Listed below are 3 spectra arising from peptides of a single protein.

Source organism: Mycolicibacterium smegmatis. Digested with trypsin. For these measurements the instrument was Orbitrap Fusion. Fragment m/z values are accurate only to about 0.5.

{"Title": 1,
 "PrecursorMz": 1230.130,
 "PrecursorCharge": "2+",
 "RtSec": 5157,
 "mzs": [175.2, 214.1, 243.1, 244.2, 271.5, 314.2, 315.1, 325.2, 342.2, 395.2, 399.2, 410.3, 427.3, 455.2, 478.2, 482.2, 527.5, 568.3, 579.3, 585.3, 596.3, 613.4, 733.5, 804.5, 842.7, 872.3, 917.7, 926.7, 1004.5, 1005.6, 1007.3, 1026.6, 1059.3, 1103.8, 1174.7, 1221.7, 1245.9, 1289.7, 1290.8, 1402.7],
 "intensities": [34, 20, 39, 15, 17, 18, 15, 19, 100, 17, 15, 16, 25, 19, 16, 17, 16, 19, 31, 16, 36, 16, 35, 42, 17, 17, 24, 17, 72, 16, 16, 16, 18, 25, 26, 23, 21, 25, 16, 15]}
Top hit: VNQIGTLTETLDAVSLAHNSGYR, 99%
Explained peaks:
* 342.2 = b3+
* 1004.5 = y9+
* 804.5 = y7+
* 596.3 = y5+
* 733.5 = y6+
* 175.2 = y1+
* 579.3 = y5-NH3+
* 1174.7 = y11+
* 1289.7 = y12+
* 427.3 = a4+
* 1103.8 = y10+
* 214.1 = b2+
* 325.2 = b3-NH3+
* 455.2 = b4+
* 314.2 = a3+
* 482.2 = y4+
* 395.2 = y3+
* 585.3 = a6+
* 613.4 = b6+
* 1290.8 = y12+ isotope
* 1005.6 = y9+ isotope
* 1402.7 = y13+

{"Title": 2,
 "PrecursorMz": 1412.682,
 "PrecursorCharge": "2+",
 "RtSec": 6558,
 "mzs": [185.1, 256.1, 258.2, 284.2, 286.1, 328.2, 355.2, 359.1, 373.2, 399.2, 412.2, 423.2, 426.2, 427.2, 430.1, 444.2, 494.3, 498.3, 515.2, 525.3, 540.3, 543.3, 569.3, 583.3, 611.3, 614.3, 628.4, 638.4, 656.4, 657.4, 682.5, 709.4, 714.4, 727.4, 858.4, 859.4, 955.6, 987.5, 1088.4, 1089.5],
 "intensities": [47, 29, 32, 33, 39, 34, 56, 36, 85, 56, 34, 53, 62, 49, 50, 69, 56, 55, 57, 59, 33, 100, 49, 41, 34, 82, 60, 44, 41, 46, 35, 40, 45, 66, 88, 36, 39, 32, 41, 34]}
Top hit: LGSDVALALDVAATEFYTEGSGYAFEK, 98%
Explained peaks:
* 543.3 = b6+
* 858.4 = y8+
* 373.2 = b4+
* 727.4 = b8+
* 525.3 = b6-H2O+
* 355.2 = b4-H2O+
* 494.3 = y4+
* 423.2 = y3+
* 657.4 = y5+
* 714.4 = y6+
* 638.4 = b7-H2O+
* 1088.4 = y10+
* 656.4 = b7+
* 709.4 = b8-H2O+
* 955.6 = b10+
* 859.4 = y8+ isotope
* 1089.5 = y10+ isotope
* 258.2 = b3+
* 987.5 = y9+

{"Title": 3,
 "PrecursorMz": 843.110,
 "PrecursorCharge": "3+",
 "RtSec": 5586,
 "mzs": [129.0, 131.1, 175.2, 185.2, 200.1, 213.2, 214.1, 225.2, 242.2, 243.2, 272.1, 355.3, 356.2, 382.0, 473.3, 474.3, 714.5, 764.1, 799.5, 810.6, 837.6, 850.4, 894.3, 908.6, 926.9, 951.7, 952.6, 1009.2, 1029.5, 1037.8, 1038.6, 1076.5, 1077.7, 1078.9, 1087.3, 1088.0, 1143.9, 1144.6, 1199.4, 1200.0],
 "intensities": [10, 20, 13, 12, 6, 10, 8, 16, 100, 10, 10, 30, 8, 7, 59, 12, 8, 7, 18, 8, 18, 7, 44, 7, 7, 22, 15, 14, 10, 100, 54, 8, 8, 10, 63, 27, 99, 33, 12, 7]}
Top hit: IQLVGDDLFVTNPERLEDGIQR, 99%
Explained peaks:
* 1037.8 = y18++
* 242.2 = b2+
* 1143.9 = y20++
* 1087.3 = y19++
* 473.3 = y4+
* 894.3 = y15++
* 355.3 = b3+
* 951.7 = y16++
* 225.2 = b2-NH3+
* 1009.2 = y17++
* 175.2 = y1+
* 474.3 = y4+ isotope
* 356.2 = b3+ isotope
* 714.5 = y12++
* 764.1 = y13++

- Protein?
  Enolase (eno, A0R3B8).

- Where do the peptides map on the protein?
  LGSDVALALDVAATEFYTEGSGYAFEK (232-258), IQLVGDDLFVTNPERLEDGIQR (305-326), VNQIGTLTETLDAVSLAHNSGYR (336-358).

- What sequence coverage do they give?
  Out of 427 residues, 72; that is 17%.